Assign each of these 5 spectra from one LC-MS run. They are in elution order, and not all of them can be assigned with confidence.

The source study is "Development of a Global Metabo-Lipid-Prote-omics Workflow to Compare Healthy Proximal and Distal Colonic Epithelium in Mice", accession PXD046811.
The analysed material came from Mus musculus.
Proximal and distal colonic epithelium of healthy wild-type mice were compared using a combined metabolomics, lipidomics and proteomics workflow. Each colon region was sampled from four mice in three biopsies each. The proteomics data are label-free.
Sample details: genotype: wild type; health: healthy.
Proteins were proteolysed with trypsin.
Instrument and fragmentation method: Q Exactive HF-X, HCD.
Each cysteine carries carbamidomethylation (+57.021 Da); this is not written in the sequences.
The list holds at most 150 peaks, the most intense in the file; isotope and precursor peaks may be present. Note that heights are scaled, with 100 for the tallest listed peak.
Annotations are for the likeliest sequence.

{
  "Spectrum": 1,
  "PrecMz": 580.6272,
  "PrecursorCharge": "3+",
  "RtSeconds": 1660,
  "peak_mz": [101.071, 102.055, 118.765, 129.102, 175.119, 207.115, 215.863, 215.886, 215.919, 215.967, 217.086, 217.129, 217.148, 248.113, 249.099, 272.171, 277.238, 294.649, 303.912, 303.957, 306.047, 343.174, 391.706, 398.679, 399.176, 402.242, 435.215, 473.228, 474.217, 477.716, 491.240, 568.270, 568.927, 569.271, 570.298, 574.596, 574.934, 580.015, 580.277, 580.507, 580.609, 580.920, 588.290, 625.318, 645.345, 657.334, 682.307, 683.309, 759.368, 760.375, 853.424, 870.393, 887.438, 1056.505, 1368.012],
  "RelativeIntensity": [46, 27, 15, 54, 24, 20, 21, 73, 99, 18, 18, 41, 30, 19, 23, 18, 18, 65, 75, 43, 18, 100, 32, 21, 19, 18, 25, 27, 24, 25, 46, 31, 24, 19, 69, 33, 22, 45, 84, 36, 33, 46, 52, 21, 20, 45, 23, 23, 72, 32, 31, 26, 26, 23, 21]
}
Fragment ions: 175.119 [y1 +R] | 402.242 [y3 +QV] | 645.345 [y5 +QN[Deamidated]] | 759.368 [y6 +N] | 887.438 [y7 +Q] | 625.318 [y11(2+)] | 491.240 [b4] | 588.290 [b5 +P] | 294.649 [b5(2+)] | 343.174 [b6(2+) +P] | 391.706 [b7(2+) +P] | 853.424 [b8 +A] | 870.393 [y7-NH3] | 568.270 [y10-NH3(2+)] | 248.113 [b2-H2O] | 249.099 [b2-NH3] | 473.228 [b4-H2O] | 474.217 [b4-NH3] | 101.071 [a1] | 760.375 [y6 isotope]
Putative IDs:
- QHPQPPPAQNQN[Deamidated]QVR	likely
- QHPQPPPAQNQ[Deamidated]NQVR	long shot
- QHPQPPPAQN[Deamidated]QNQVR	long shot
Localization is not certain.
Organism: Mus musculus; Measured neutral mass: 1738.860 Da

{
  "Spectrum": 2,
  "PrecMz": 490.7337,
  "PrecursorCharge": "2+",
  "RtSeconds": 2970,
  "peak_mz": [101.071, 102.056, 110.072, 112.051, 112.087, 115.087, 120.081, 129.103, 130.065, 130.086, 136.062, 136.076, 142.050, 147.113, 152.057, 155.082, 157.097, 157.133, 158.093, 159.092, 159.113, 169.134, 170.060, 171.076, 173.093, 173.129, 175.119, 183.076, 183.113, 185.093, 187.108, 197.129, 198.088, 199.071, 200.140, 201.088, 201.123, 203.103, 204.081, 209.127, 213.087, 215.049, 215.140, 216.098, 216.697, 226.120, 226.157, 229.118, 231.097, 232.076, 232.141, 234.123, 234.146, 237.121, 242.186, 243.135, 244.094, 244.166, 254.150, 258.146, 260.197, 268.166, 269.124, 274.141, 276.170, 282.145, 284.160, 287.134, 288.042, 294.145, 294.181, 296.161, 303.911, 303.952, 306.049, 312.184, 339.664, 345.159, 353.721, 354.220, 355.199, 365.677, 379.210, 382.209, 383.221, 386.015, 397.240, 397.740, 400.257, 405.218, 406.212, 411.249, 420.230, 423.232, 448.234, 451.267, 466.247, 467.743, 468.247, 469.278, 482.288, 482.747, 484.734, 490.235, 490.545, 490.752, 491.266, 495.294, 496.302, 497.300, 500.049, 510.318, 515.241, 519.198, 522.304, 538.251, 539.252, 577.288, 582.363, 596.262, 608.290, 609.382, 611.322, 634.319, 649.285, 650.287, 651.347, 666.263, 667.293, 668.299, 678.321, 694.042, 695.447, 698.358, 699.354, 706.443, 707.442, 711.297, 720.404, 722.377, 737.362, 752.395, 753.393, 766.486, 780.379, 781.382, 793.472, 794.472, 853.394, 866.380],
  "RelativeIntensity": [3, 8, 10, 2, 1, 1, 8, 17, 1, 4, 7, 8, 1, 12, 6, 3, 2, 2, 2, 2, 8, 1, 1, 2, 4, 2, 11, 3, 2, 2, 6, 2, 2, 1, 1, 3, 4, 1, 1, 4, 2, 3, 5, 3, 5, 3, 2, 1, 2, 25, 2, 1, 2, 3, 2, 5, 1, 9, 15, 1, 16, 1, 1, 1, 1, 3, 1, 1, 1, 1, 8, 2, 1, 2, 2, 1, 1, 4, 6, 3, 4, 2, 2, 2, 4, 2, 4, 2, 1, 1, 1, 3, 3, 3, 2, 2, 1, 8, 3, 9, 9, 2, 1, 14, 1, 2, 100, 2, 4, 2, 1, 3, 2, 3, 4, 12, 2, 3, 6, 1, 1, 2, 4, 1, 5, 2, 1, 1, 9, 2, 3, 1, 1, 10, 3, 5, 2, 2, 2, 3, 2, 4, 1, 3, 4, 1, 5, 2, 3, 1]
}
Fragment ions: 147.113 [y1 +K] | 294.181 [y2 +F] | 538.251 [y4 +N[Deamidated]E] | 667.293 [y5 +E] | 780.379 [y6 +L] | 201.088 [b2 +EA] | 129.103 [y1-H2O] | 130.086 [y1-NH3] | 276.170 [y2-H2O] | 405.218 [y3-H2O] | 649.285 [y5-H2O] | 183.076 [b2-H2O] | 296.161 [b3-H2O] | 102.056 [a1] | 173.093 [a2] | 120.081 [immonium F] | 539.252 [y4 isotope] | 650.287 [y5-H2O isotope] | 668.299 [y5 isotope] | 781.382 [y6 isotope]
Putative IDs:
- EALEN[Deamidated]EFK	near certain
Elemental formula: C43H65N9O17; Theoretical neutral mass: 979.4498 Da; Organism: Mus musculus; Measured neutral mass: 979.453 Da

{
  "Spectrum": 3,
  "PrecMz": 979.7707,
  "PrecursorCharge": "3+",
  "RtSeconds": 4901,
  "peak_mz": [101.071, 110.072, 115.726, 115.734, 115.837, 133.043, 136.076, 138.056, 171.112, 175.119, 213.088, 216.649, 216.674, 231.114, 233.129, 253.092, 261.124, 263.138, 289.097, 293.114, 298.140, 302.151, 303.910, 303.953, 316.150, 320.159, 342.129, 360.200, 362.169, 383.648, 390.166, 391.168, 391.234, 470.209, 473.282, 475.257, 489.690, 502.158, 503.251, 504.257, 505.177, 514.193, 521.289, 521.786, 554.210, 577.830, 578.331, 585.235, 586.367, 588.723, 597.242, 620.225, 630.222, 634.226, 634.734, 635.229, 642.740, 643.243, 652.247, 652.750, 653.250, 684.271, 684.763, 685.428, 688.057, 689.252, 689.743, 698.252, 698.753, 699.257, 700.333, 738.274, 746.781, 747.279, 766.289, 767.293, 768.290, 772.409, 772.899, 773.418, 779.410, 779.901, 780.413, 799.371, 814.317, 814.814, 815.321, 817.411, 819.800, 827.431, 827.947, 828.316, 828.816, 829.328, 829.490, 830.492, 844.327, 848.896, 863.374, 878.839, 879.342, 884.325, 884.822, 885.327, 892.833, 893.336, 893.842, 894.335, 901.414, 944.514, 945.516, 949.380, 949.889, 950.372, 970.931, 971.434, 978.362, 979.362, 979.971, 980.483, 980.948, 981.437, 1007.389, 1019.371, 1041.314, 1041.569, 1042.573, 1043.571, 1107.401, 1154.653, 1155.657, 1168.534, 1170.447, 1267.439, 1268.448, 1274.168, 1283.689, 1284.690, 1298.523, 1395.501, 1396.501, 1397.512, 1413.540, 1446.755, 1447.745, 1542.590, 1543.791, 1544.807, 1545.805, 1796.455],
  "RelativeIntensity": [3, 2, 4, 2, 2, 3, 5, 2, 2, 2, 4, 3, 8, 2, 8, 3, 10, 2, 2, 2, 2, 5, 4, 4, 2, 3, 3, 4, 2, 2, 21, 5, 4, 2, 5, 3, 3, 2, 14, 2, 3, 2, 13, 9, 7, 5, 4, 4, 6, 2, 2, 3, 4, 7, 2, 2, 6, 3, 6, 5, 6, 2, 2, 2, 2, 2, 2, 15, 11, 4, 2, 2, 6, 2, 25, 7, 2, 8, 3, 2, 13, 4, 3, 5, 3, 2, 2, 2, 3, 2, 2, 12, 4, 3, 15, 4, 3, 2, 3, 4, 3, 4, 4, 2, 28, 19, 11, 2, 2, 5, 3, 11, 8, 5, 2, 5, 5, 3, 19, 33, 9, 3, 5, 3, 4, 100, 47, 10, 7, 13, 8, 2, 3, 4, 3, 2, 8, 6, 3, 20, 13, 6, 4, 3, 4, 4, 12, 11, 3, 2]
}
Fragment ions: nothing assigned
Putative IDs: not identified
Measured neutral mass: 2936.290 Da

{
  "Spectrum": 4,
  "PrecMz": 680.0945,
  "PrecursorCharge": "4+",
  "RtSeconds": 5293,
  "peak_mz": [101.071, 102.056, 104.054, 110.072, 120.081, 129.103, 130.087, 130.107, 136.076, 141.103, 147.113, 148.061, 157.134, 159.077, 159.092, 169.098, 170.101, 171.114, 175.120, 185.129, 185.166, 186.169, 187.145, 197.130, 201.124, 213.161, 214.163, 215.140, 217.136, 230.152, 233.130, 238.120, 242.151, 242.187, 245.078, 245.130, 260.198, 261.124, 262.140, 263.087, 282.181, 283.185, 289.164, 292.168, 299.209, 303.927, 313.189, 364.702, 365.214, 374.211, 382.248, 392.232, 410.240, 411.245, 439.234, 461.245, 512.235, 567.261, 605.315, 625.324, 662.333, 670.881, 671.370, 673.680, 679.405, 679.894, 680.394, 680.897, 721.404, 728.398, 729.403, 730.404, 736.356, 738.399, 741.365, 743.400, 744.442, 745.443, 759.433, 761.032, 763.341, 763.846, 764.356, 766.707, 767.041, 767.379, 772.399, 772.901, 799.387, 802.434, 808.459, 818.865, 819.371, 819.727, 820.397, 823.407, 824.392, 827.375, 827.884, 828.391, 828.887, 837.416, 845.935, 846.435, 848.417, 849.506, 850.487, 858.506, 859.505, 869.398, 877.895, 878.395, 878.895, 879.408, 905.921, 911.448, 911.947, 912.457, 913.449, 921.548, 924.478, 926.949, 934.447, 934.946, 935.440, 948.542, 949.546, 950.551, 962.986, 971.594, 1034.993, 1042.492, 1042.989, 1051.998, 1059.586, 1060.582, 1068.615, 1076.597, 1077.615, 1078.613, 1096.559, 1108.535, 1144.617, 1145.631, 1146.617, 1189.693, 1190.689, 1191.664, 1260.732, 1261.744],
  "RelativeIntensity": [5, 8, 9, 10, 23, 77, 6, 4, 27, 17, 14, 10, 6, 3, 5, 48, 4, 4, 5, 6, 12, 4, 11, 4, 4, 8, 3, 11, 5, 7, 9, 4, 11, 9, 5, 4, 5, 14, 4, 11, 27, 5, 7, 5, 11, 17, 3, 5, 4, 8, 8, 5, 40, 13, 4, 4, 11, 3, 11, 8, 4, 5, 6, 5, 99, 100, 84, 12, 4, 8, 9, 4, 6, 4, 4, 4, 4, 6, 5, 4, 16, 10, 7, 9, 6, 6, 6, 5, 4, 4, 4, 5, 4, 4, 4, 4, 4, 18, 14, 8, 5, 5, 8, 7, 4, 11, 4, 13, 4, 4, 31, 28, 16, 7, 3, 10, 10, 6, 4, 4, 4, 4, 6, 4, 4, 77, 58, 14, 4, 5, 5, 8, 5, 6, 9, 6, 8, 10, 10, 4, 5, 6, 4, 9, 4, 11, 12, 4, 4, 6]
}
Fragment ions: 147.113 [y1 +K] | 260.198 [y2 +I] | 605.315 [y5 +CNA] | 736.356 [y6 +M] | 763.341 [y13(2+)] | 827.375 [y14(2+) +Q] | 877.895 [y15(2+) +T] | 934.447 [y16(2+) +L] | 242.187 [b2 +LK] | 1191.664 [b10] | 819.727 [b21(3+)] | 129.103 [y1-H2O] | 130.087 [y1-NH3] | 818.865 [y14-NH3(2+)] | 869.398 [y15-NH3(2+)] | 1042.492 [y18-H2O(2+)] | 101.071 [immonium Q] | 104.054 [immonium M] | 120.081 [immonium F] | 136.076 [immonium Y] | 130.107 [y1-H2O isotope] | 763.846 [y13(2+) isotope] | 819.371 [y14-NH3(2+) isotope] | 827.884 [y14(2+) isotope] | 828.391 [y14(2+) 2nd isotope] | 828.887 [y14(2+) 3rd isotope] | 878.395 [y15(2+) isotope] | 878.895 [y15(2+) 2nd isotope] | 934.946 [y16(2+) isotope] | 935.440 [y16(2+) 2nd isotope] | 1042.989 [y18-H2O(2+) isotope]
Putative IDs:
- LKPYISFLTQCRPMSASMCNAIK via the M+1 peak	very likely
Elemental formula: C118H194N32O33S4; Theoretical neutral mass: 2715.3369 Da; Organism: Mus musculus; Measured neutral mass: 2716.349 Da (M+1 peak)

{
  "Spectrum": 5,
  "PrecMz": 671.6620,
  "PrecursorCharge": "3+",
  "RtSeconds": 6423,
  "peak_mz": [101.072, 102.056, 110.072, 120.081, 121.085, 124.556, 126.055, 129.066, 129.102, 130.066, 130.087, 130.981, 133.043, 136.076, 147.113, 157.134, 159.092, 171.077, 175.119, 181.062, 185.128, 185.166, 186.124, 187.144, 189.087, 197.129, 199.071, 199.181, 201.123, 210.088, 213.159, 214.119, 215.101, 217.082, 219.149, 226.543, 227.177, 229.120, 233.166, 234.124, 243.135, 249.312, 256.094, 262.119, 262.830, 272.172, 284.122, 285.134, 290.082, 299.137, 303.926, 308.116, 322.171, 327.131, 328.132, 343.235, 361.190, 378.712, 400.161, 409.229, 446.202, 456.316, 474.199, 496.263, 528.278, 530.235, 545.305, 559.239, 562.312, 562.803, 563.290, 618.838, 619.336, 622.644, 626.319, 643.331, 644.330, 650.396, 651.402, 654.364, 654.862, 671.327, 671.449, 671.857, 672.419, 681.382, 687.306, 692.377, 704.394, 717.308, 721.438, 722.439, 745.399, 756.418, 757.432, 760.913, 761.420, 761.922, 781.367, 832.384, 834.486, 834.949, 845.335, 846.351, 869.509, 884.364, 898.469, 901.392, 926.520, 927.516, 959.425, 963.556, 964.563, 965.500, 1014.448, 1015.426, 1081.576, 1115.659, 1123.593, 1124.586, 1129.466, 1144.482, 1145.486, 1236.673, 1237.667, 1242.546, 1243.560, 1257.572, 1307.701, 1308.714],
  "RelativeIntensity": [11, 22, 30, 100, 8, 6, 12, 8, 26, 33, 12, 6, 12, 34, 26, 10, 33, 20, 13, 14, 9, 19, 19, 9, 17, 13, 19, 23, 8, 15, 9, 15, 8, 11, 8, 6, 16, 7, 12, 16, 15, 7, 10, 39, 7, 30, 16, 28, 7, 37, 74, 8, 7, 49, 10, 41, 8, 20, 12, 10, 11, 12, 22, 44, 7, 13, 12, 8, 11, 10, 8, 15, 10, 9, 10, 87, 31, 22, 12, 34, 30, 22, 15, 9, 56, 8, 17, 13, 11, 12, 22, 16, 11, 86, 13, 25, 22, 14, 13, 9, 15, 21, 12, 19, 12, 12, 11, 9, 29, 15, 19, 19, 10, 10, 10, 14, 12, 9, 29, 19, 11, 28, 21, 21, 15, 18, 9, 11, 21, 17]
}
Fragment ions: 175.119 [y1 +R] | 272.172 [y2 +P] | 409.229 [y3 +H] | 496.263 [y4 +S] | 643.331 [y5 +F] | 322.171 [y5(2+)] | 756.418 [y6 +L] | 378.712 [y6(2+)] | 869.509 [y7 +I] | 926.520 [y8 +G] | 622.644 [y16(3+)] | 285.134 [b2 +FH] | 400.161 [b3 +D] | 901.392 [b8] | 1144.482 [b10 +WG] | 1257.572 [b11 +I] | 110.072 [immonium H] | 120.081 [immonium F] | 159.092 [immonium W] | 121.085 [immonium F isotope] | 644.330 [y5 isotope] | 927.516 [y8 isotope] | 1145.486 [b10 isotope]
Putative IDs:
- FHDFLGD[Dehydrated]SWGILFSHPR	toss-up
- FHDFLGDS[Dehydrated]WGILFSHPR	long shot
Localization is not certain.
Organism: Mus musculus; Measured neutral mass: 2011.964 Da